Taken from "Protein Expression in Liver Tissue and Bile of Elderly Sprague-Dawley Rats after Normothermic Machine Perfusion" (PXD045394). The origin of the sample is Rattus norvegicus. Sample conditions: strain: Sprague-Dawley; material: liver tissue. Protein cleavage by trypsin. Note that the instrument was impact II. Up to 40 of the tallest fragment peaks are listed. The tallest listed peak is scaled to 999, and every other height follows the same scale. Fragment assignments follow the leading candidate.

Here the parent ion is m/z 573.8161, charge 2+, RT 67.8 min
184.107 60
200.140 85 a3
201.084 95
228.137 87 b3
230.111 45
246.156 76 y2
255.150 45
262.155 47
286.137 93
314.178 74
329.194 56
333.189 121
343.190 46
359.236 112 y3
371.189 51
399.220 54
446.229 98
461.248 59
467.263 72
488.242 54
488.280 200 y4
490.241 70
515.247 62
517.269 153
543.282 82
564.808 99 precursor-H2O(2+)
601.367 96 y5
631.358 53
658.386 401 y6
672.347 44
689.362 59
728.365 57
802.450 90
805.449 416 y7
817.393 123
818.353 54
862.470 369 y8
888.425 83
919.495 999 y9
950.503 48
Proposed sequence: GGLGGFGLELAR
Match confidence: secure
Modified residues: none; Chemical formula: C51H83N15O15; Precursor mass error: -1.4 ppm; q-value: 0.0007; Protein: Fatty acid synthase (Fasn, P12785); Protein's organism: Rattus norvegicus; Measured neutral mass: 1145.618 Da